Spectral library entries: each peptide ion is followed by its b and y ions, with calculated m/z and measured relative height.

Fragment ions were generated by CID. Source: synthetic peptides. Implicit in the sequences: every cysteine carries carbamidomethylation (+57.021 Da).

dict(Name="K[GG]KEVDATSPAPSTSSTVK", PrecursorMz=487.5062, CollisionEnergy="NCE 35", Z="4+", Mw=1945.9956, peak_list=[
    (261.150, 20, "y5++"),
    (262.477, 10, "b6+++"),
    (300.179, 60, "b4++"),
    (311.674, 20, "y6++"),
    (357.693, 180, "b5++"),
    (381.200, 160, "b10+++"),
    (393.211, 220, "b6++"),
    (403.716, 1000, "y8++"),
    (413.551, 40, "b11+++"),
    (434.261, 80, "y4"),
    (439.235, 30, "y9++"),
    (442.561, 50, "b12+++"),
    (443.735, 150, "b7++"),
    (476.244, 90, "b13+++"),
    (500.283, 20, "b3"),
    (505.255, 10, "b14+++"),
    (521.293, 60, "y5"),
    (531.277, 40, "y11++"),
    (534.265, 10, "b15+++"),
    (535.777, 90, "b9++"),
    (567.948, 10, "b16+++"),
    (571.296, 890, "b10++"),
    (581.801, 30, "y12++"),
    (599.351, 60, "b4"),
    (600.971, 50, "b17+++"),
    (617.320, 40, "y13++"),
    (619.822, 20, "b11++"),
    (622.341, 60, "y6"),
    (674.833, 30, "y14++"),
    (709.373, 50, "y7"),
    (714.378, 50, "b5"),
    (785.415, 30, "b6"),
    (788.889, 60, "y16++"),
    (806.425, 240, "y8"),
    (973.495, 10, "b8"),
    (974.515, 20, "y10")
])

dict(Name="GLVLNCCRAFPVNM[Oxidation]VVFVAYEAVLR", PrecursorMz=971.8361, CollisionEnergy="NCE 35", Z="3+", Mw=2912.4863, peak_list=[
    (383.265, 21, "b4"),
    (387.271, 63, "y3"),
    (411.229, 21, "y7++"),
    (458.309, 84, "y4"),
    (460.764, 32, "y8++"),
    (487.239, 32, "b8++"),
    (497.308, 32, "b5"),
    (522.758, 32, "b9++"),
    (534.298, 21, "y9++"),
    (583.832, 63, "y10++"),
    (587.351, 84, "y5"),
    (596.292, 53, "b10++"),
    (633.366, 53, "y11++"),
    (644.818, 32, "b11++"),
    (657.339, 42, "b6"),
    (694.352, 74, "b12++"),
    (750.414, 253, "y6"),
    (751.374, 126, "b13++"),
    (763.905, 95, "y13++"),
    (813.440, 74, "y14++"),
    (817.370, 74, "b7"),
    (821.452, 379, "y7"),
    (824.891, 189, "b14++"),
    (861.966, 1000, "y15++"),
    (874.426, 326, "b15++"),
    (920.520, 232, "y8"),
    (923.960, 337, "b16++"),
    (935.500, 242, "y16++"),
    (997.494, 116, "b17++"),
    (1044.508, 137, "b9"),
    (1047.028, 74, "b18++"),
    (1049.069, 53, "y18++"),
    (1067.588, 432, "y9"),
    (1082.547, 147, "b19++"),
    (1164.078, 63, "b20++"),
    (1166.657, 400, "y10"),
    (1191.576, 505, "b10"),
    (1209.100, 42, "y20++"),
    (1228.600, 116, "b21++"),
    (1264.118, 53, "b22++"),
    (1265.725, 147, "y11"),
    (1288.629, 42, "b11"),
    (1313.653, 95, "b23++"),
    (1322.663, 42, "y22++"),
    (1372.198, 42, "y23++"),
    (1387.697, 84, "b12"),
    (1412.761, 32, "y12"),
    (1526.804, 42, "y13"),
    (1648.776, 11, "b14"),
    (1722.925, 53, "y15")
])

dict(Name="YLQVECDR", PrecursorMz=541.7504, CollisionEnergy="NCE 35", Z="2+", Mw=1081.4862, peak_list=[
    (175.119, 20, "y1"),
    (277.155, 320, "b2"),
    (290.146, 80, "y2"),
    (339.647, 10, "y5++"),
    (403.677, 410, "y6++"),
    (405.213, 410, "b3"),
    (450.177, 240, "y3"),
    (460.219, 80, "y7++"),
    (504.282, 240, "b4"),
    (579.219, 590, "y4"),
    (633.324, 90, "b5"),
    (678.288, 900, "y5"),
    (793.355, 20, "b6"),
    (806.346, 1000, "y6"),
    (908.382, 30, "b7"),
    (919.430, 30, "y7")
])

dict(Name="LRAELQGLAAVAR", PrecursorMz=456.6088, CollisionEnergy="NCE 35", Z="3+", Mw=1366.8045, peak_list=[
    (171.118, 10, "b3++"),
    (175.119, 50, "y1"),
    (244.153, 100, "y5++"),
    (246.156, 110, "y2"),
    (292.182, 10, "b5++"),
    (300.695, 120, "y6++"),
    (329.206, 110, "y7++"),
    (341.230, 10, "b3"),
    (345.224, 430, "y3"),
    (356.211, 370, "b6++"),
    (384.722, 130, "b7++"),
    (393.235, 40, "y8++"),
    (416.262, 760, "y4"),
    (441.264, 1000, "b8++"),
    (470.272, 30, "b4"),
    (476.782, 660, "b9++"),
    (487.299, 900, "y5"),
    (512.301, 560, "b10++"),
    (549.817, 10, "y11++"),
    (561.835, 170, "b11++"),
    (583.356, 60, "b5"),
    (597.354, 150, "b12++"),
    (600.383, 80, "y6"),
    (627.867, 30, "y12++"),
    (657.404, 230, "y7"),
    (711.415, 120, "b6"),
    (768.436, 100, "b7"),
    (881.520, 50, "b8")
])

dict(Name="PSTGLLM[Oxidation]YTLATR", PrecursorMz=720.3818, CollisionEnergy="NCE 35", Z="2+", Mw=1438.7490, peak_list=[
    (276.167, 123, "y2"),
    (286.140, 41, "b3"),
    (343.161, 55, "b4"),
    (347.204, 260, "y3"),
    (436.221, 14, "y7++"),
    (456.245, 247, "b5"),
    (460.288, 315, "y4"),
    (492.763, 68, "y8++"),
    (549.305, 41, "y9++"),
    (561.336, 343, "y5"),
    (569.329, 260, "b6"),
    (577.816, 27, "y10++"),
    (628.339, 411, "y11++"),
    (671.855, 82, "y12++"),
    (724.399, 411, "y6"),
    (871.434, 904, "y7"),
    (879.428, 96, "b8"),
    (980.476, 96, "b9"),
    (984.518, 1000, "y8"),
    (1093.560, 96, "b10"),
    (1097.602, 137, "y9"),
    (1154.624, 274, "y10"),
    (1164.597, 82, "b11"),
    (1255.672, 178, "y11"),
    (1265.645, 205, "b12"),
    (1342.703, 82, "y12")
])

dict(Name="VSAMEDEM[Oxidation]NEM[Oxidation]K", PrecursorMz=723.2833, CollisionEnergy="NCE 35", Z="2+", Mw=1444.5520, peak_list=[
    (258.145, 40, "b3"),
    (294.148, 160, "y2"),
    (389.185, 50, "b4"),
    (407.159, 10, "y6++"),
    (423.191, 130, "y3"),
    (518.228, 100, "b5"),
    (529.194, 40, "y8++"),
    (537.234, 420, "y4"),
    (594.714, 430, "y9++"),
    (630.233, 1000, "y10++"),
    (633.255, 110, "b6"),
    (673.749, 480, "y11++"),
    (684.269, 190, "y5"),
    (762.297, 50, "b7"),
    (813.312, 210, "y6"),
    (909.333, 160, "b8"),
    (928.339, 550, "y7"),
    (1023.376, 150, "b9"),
    (1057.381, 490, "y8"),
    (1152.418, 170, "b10"),
    (1188.422, 300, "y9"),
    (1259.459, 140, "y10"),
    (1299.454, 150, "b11"),
    (1346.491, 40, "y11")
])

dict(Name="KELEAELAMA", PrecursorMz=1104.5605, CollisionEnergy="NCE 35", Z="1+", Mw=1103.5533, peak_list=[
    (371.229, 10, "b3"),
    (500.271, 30, "b4"),
    (571.309, 50, "b5"),
    (700.351, 100, "b6"),
    (813.435, 260, "b7"),
    (884.472, 650, "b8"),
    (1015.513, 1000, "b9")
])

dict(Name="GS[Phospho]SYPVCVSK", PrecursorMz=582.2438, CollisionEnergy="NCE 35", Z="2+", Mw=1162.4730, peak_list=[
    (225.027, 10, "b2"),
    (234.145, 100, "y2"),
    (333.213, 30, "y3"),
    (345.186, 30, "y6++"),
    (426.718, 20, "y7++"),
    (470.234, 30, "y8++"),
    (475.122, 240, "b4"),
    (493.244, 180, "y4"),
    (553.733, 150, "y9++"),
    (572.175, 120, "b5"),
    (592.312, 20, "y5"),
    (671.244, 100, "b6"),
    (689.365, 1000, "y6"),
    (831.274, 30, "b7"),
    (852.428, 50, "y7"),
    (930.343, 40, "b8"),
    (939.460, 20, "y8"),
    (1017.375, 10, "b9")
])